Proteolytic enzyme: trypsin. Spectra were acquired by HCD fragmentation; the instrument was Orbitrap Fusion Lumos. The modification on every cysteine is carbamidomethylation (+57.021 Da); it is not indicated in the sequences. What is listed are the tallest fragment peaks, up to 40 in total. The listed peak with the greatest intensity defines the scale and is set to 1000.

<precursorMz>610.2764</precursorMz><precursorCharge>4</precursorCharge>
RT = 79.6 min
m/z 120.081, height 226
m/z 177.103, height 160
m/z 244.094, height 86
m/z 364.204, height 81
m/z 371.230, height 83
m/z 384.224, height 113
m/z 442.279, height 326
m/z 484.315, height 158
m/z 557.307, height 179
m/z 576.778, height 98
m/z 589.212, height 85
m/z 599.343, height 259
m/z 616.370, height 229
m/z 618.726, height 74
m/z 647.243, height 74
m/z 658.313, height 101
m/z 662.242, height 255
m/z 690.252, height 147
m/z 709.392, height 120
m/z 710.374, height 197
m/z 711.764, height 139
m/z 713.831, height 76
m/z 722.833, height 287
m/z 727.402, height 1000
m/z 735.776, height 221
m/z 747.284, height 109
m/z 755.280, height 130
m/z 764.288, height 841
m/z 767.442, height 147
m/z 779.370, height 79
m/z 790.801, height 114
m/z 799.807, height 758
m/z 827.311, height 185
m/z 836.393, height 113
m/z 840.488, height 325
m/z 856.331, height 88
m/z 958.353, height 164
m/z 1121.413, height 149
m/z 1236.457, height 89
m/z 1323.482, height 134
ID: KELLDQLAGFSDYMHTHGCES (confident)
Modifications: only the fixed ones | Formula: C104H156N28O36S2 | Mass error: +3.5 ppm | Bonds covered: 14 of 20 | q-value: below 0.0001 | Observed mass: 2437.076 Da | Residues whose order the peaks leave open: K1-L3, H17-S21
Labelled peaks:
- imm F, 120.081
- internal DQ, 244.094
- b6(2+), 364.204
- b3, 371.230
- b4, 484.315
- y5, 589.212
- b5, 599.343
- y10(2+), 618.726
- y11(2+), 662.242
- y6, 690.252
- b6-H2O, 709.392
- b6-NH3, 710.374
- b6, 727.402
- y12(2+), 735.776
- y13-H2O(2+), 755.280
- y13(2+), 764.288
- y14-H2O(2+), 790.801
- y14(2+), 799.807
- y7, 827.311
- b7, 840.488
- y8, 958.353
- y9, 1121.413
- y10, 1236.457
- y11, 1323.482